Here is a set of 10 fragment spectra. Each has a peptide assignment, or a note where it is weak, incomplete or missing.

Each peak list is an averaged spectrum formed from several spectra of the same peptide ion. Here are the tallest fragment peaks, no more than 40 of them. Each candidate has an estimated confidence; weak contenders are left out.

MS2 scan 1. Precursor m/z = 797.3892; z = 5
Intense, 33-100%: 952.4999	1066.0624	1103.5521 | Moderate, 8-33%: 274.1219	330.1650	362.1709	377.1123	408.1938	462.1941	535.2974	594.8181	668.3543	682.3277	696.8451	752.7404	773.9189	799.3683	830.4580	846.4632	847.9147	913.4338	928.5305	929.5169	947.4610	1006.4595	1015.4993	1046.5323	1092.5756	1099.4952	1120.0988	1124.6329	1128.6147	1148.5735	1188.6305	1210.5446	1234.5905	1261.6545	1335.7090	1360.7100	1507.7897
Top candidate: AMAVIDPVKLVIEN[Deamidated]YQGEGEMVTMPNHPNKPEMGSR
Posterior probability: 0.60
Other candidates: another sequence or form (0.40)
Fragment annotation: 274.1219 [b3] | 682.3277 [y12²⁺] | 847.9147 [y15²⁺] | 913.4338 [y16²⁺] | 1006.4595 [y18²⁺] | 1015.4993 [y9] | 1099.4952 [y20²⁺]

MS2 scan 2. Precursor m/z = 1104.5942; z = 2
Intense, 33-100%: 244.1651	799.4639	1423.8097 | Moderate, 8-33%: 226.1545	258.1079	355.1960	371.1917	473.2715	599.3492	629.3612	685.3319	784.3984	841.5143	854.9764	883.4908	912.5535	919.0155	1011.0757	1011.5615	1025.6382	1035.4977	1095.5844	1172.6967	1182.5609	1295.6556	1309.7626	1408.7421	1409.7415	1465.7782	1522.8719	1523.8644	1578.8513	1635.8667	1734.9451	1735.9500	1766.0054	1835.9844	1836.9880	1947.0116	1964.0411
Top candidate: ADALAGWVN[Deamidated]HFLLGLGVTQPK
Posterior probability: 0.99
Other candidates: none
Mods: deamidation on N9
Elemental formula: C103H158N26O28
Fragment annotation: 226.1545 [y2-H2O] | 244.1651 [y2] | 258.1079 [b3] | 355.1960 [y3-NH3] | 371.1917 [b4] | 473.2715 [y4] | 629.3612 [y6] | 685.3319 [b7] | 784.3984 [b8] | 799.4639 [y8] | 912.5535 [y9] | 1011.5615 [y19²⁺] | 1025.6382 [y10] | 1095.5844 [precursor-H2O²⁺] | 1172.6967 [y11] | 1309.7626 [y12] | 1409.7415 [b13] | 1523.8644 [y14] | 1836.9880 [b18] | 1947.0116 [b19-H2O]

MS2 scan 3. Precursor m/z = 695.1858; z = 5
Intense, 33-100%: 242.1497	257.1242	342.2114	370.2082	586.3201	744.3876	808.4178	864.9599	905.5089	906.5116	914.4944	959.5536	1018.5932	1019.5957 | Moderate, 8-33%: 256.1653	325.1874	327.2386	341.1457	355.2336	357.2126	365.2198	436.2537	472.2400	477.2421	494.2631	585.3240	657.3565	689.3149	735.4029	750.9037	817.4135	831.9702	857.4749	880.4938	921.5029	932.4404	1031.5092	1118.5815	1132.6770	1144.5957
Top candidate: AALPLN[Deamidated]HLVAKLKEYNAAPPLQGFGISAPDQVK
Posterior probability: 0.75
Other candidates: AALPLNHLVAKLKEYN[Deamidated]AAPPLQGFGISAPDQVK (0.15)
Fragment annotation (best match): 256.1653 [b3] | 257.1242 [internal NAA] | 341.1457 [internal PDQ] | 357.2126 [y3-NH3] | 436.2537 [internal PPLQ] | 472.2400 [y4-NH3] | 586.3201 [y5] | 657.3565 [y6] | 744.3876 [y7] | 857.4749 [y8] | 880.4938 [b16-NH3²⁺] | 914.4944 [y9] | 1118.5815 [y11]

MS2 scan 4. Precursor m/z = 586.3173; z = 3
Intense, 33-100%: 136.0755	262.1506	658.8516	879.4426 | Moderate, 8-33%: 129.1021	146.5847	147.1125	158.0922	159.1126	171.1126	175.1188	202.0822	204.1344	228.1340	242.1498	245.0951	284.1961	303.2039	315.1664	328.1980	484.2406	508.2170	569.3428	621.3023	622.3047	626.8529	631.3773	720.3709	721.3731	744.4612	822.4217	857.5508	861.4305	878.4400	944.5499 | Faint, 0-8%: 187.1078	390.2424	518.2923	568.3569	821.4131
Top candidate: AAINAPM[Oxidation]QGTAADIIKR
Posterior probability: 0.90
Other candidates: none
Mods: oxidation on M7
Elemental formula: C74H129N23O24S
Fragment annotation: 158.0922 [y1-NH3] | 175.1188 [y1] | 303.2039 [y2] | 626.8529 [y12-CH4SO²⁺] | 658.8516 [y12²⁺] | 944.5499 [y9]

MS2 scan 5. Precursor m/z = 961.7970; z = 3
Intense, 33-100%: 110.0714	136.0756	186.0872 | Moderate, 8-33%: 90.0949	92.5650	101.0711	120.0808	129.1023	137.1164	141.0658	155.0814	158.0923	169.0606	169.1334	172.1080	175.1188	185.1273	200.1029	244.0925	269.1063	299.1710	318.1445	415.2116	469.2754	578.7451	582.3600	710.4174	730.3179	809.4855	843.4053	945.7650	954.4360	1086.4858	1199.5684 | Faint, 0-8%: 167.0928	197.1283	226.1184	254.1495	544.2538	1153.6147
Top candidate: ANLPGYLGNCHSSGTVILDQLGEEHMK
Posterior probability: 0.90
Other candidates: none
Mods: none
Elemental formula: C123H195N35O41S2
Fragment annotation: 101.0711 [imm. Q] | 110.0714 [imm. H] | 129.1023 [y1-H2O] | 136.0756 [imm. Y] | 155.0814 [internal PG] | 158.0923 [a2] | 169.0606 [b2-NH3] | 186.0872 [b2] | 244.0925 [internal DQ] | 269.1063 [internal HM] | 299.1710 [b3] | 318.1445 [internal PGY] | 415.2116 [y3] | 544.2538 [y4] | 730.3179 [y6] | 843.4053 [y7] | 954.4360 [y8-NH3] | 1086.4858 [y9] | 1199.5684 [y10]

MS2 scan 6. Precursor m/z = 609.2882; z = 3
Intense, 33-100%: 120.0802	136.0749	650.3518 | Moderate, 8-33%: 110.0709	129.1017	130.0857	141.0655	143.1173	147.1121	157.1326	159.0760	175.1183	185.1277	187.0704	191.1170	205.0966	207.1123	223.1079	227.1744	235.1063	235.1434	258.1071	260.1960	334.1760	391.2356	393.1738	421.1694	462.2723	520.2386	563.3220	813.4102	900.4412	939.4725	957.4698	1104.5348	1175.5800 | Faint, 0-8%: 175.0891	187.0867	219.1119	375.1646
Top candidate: ADAYVMAFGSYSTAMLK
Posterior probability: 0.99
Other candidates: none
Mods: none
Elemental formula: C82H124N18O25S2
Fragment annotation: 120.0802 [imm. F] | 129.1017 [y1-H2O] | 130.0857 [y1-NH3] | 136.0749 [imm. Y] | 147.1121 [y1] | 159.0760 [a2] | 187.0704 [b2] | 191.1170 [internal AF-CO] | 205.0966 [internal FG] | 207.1123 [internal AY-CO] | 219.1119 [internal AF] | 235.1063 [internal AY] | 258.1071 [b3] | 260.1960 [y2] | 334.1760 [internal AYV] | 391.2356 [y3] | 393.1738 [a4] | 421.1694 [b4] | 462.2723 [y4] | 520.2386 [b5] | 563.3220 [y5] | 650.3518 [y6] | 813.4102 [y7] | 900.4412 [y8] | 957.4698 [y9] | 1104.5348 [y10] | 1175.5800 [y11]

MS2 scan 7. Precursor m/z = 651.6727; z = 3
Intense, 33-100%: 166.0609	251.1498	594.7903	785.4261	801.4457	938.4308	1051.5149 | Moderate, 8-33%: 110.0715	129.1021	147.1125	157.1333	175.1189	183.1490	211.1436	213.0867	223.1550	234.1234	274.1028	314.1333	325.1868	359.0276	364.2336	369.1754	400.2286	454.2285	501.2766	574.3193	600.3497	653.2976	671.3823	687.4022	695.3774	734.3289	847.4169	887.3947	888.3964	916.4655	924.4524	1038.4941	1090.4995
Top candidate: AIGREPANDN[Deamidated]INLEAAGVK
Posterior probability: 0.45
Other candidates: AIGREPANDNIN[Deamidated]LEAAGVK (0.40); another sequence or form (0.15)
Fragment annotation (best match): 129.1021 [y1-H2O] | 147.1125 [y1] | 157.1333 [a2] | 574.3193 [y6] | 687.4022 [y7] | 695.3774 [b7] | 801.4457 [y8] | 924.4524 [b9]

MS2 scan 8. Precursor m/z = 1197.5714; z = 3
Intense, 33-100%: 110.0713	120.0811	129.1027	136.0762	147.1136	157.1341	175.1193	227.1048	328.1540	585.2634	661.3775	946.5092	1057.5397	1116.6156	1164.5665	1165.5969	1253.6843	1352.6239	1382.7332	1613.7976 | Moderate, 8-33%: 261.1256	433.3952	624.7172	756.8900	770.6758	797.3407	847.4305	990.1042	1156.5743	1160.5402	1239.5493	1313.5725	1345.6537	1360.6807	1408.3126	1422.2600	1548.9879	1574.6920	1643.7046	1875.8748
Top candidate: AIAGSM[Oxidation]IGGIPETQEMLDFC[Carbamidomethyl]AEHGIVADIEMIR
Posterior probability: 0.85
Other candidates: another sequence or form (0.15)
Mods: oxidation on M6 and carbamidomethylation on C20
Elemental formula: C153H248N40O51S4
Fragment annotation: 110.0713 [imm. H] | 120.0811 [imm. F] | 157.1341 [a2] | 175.1193 [y1] | 227.1048 [internal PE] | 261.1256 [internal M[Oxidation]I] | 328.1540 [internal PET] | 585.2634 [internal PETQE] | 661.3775 [y5] | 847.4305 [y7] | 946.5092 [y8] | 1116.6156 [y10] | 1239.5493 [y21²⁺] | 1253.6843 [y11] | 1352.6239 [y23²⁺] | 1382.7332 [y12] | 1613.7976 [y14] | 1643.7046 [b31-NH3²⁺] | 1875.8748 [y16]

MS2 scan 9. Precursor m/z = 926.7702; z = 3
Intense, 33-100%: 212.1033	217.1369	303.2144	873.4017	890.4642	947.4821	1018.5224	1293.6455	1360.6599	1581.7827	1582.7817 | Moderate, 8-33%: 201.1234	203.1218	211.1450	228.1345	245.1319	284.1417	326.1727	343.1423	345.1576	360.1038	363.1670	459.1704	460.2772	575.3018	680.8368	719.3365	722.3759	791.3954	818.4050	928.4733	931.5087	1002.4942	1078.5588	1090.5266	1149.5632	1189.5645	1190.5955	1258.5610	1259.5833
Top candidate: AM[Oxidation]IDGEANASVELTPNMAGPAFDALEK
Posterior probability: 0.90
Other candidates: none
Mods: oxidation on M2
Elemental formula: C118H188N30O43S2
Fragment annotation: 343.1423 [internal PNM] | 460.2772 [y4] | 575.3018 [y5] | 680.8368 [y13²⁺] | 722.3759 [y6] | 890.4642 [y8] | 947.4821 [y9] | 1018.5224 [y10] | 1149.5632 [y11] | 1360.6599 [y13]

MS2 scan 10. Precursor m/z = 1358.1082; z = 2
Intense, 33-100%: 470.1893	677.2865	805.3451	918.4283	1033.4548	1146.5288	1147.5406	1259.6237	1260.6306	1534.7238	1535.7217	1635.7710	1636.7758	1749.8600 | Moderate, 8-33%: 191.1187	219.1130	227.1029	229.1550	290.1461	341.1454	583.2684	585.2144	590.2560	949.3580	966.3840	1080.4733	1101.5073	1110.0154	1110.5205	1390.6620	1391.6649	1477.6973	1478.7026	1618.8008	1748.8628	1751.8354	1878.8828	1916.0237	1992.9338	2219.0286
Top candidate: AFYDPEN[Deamidated]ELTGSMLIDLQSGNEDR
Posterior probability: 0.99
Other candidates: none
Mods: deamidation on N7
Elemental formula: C115H175N29O45S
Fragment annotation: 191.1187 [a2] | 219.1130 [b2] | 227.1029 [internal PE] | 290.1461 [y2] | 590.2560 [y5] | 677.2865 [y6] | 805.3451 [y7] | 918.4283 [y8] | 949.3580 [b8-H2O] | 1033.4548 [y9] | 1101.5073 [y20-NH3²⁺] | 1110.0154 [y20²⁺] | 1110.5205 [y20²⁺ isotope] | 1146.5288 [y10] | 1147.5406 [y10 isotope] | 1259.6237 [y11] | 1260.6306 [y11 isotope] | 1390.6620 [y12] | 1391.6649 [y12 isotope] | 1477.6973 [y13] | 1478.7026 [y13 isotope] | 1534.7238 [y14] | 1535.7217 [y14 isotope] | 1635.7710 [y15] | 1748.8628 [y16] | 1992.9338 [y18] | 2219.0286 [y20]

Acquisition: The sample under study is from Escherichia coli. Which fragmentation method? HCD.